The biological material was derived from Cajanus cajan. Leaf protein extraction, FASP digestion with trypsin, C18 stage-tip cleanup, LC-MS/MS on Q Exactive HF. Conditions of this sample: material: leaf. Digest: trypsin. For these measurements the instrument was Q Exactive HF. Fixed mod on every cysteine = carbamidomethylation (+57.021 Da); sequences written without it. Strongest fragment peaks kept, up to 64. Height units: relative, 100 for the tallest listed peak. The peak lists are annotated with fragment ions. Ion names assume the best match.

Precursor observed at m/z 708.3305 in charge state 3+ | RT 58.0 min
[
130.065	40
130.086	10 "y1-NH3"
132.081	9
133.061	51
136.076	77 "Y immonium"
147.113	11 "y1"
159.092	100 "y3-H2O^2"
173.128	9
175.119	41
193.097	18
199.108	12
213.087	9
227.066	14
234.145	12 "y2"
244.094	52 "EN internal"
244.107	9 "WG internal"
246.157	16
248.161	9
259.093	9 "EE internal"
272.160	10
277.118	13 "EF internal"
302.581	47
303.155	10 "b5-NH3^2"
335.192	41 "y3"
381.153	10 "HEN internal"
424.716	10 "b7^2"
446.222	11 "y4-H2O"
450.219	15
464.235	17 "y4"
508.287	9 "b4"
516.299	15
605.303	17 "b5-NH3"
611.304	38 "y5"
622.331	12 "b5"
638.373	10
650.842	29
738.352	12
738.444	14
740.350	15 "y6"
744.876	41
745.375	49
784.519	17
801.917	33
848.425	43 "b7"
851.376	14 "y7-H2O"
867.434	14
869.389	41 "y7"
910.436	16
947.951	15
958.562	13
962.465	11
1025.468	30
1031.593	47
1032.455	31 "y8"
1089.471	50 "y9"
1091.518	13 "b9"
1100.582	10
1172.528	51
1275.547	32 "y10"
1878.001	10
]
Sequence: KIHENPEWGYEEFETSK (confidence 99%)
Modifications: none | Calculated mass: 2121.9643 Da | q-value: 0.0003 | From protein: IAA-amino acid hydrolase ILR1-like 4 (KK1_000274, A0A151SGY7) | Location: 54-70 | Taxon: Cajanus cajan | Neutral mass: 2121.970 Da | Order not fixed by the main ion series: K1-E4, P6-E7